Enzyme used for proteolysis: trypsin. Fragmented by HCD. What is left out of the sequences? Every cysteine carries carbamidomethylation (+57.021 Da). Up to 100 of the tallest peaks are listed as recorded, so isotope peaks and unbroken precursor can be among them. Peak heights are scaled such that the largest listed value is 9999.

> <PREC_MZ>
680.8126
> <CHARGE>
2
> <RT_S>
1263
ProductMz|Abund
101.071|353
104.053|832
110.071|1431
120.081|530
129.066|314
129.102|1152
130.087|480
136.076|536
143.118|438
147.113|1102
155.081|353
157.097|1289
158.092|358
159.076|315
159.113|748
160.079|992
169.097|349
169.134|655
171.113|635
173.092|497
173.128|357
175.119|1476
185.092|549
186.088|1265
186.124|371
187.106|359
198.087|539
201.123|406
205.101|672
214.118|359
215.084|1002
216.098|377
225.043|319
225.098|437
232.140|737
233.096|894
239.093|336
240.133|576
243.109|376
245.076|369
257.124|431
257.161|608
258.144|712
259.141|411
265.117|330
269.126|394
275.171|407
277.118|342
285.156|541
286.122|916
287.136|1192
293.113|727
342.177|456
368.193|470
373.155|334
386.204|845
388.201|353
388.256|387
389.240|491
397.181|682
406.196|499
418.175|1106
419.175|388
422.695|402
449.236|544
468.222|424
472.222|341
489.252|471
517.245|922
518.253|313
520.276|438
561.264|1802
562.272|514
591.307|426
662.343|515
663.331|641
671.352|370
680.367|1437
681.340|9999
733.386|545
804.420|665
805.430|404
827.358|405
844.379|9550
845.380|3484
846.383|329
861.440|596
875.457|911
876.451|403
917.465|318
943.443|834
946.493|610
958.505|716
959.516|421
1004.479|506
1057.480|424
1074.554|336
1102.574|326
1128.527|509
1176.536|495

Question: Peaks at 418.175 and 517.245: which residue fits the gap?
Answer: The spacing comes out at 99.070. That corresponds to valine (V), residue mass 99.068.

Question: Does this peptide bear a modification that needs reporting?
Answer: No modification to report.

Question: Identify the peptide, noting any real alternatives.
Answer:
#1 MTANVPADAEEGR - near certain

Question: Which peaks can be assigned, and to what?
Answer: 175.119 y1 | 232.140 y2 | 561.264 y5 | 844.379 y8 | 422.695 y8(2+) | 943.443 y9 | 472.222 y9(2+) | 1057.480 y10 | 1128.527 y11 | 233.096 b2 | 418.175 b4 | 517.245 b5 | 158.092 y1-NH3 | 827.358 y8-NH3 | 215.084 b2-H2O | 286.122 b3-H2O | 205.101 a2 | 489.252 a5 | 269.126 internal TAN-H2O | 285.156 internal ANV | 287.136 internal TAN | 386.204 internal TANV | 104.053 imm M | 419.175 b4 isotope | 518.253 b5 isotope | 562.272 y5 isotope | 845.380 y8 isotope | 846.383 y8 2nd isotope

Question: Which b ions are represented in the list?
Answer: b2, b4 and b5.

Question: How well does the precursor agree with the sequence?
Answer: The m/z calculates to 680.8117, so the error is +1.3 ppm.